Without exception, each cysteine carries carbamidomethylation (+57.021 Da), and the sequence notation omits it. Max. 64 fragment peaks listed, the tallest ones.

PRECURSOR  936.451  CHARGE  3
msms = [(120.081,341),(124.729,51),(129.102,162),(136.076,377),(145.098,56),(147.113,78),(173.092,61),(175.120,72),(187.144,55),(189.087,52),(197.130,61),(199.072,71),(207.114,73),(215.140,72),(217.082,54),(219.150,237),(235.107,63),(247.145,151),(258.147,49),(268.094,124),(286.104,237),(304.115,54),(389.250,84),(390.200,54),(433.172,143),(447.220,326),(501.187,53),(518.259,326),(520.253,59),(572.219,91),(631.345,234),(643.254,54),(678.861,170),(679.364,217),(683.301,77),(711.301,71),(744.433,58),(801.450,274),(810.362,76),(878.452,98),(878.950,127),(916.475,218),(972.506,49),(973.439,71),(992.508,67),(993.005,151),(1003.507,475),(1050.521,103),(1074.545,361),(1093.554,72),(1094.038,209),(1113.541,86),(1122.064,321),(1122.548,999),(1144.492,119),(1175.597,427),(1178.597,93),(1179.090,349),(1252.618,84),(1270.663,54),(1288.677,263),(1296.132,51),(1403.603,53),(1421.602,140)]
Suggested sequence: DTSFLGSDDIGN(+0.98)IDVREPELEDLTR, probability 80% or something unlisted, probability 20%
What each peak is:
1122.548,y20²⁺
1179.090,y21²⁺
120.081,imm. F
286.104,b3-H2O
679.364,y11²⁺ iso1
1094.038,y19²⁺
678.861,y11²⁺
993.005,y17²⁺
433.172,b4-H2O
878.950,y15²⁺
1050.521,y18²⁺
1113.541,y20-H2O²⁺
389.250,y3
1252.618,y22²⁺
175.120,y1
199.072,b2-H2O
304.115,b3
217.082,b2
189.087,a2
1296.132,y23²⁺
972.506,y8
258.147,int LGS

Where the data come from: The sample comes from Homo sapiens. Sample conditions: material: integrin adhesion complexes from keratinocytes; time: 72 h culture; extract: DTBP-crosslinked integrin adhesion complex isolation, in-gel trypsin digestion. The proteins were cleaved with trypsin. Measured on Q Exactive HF.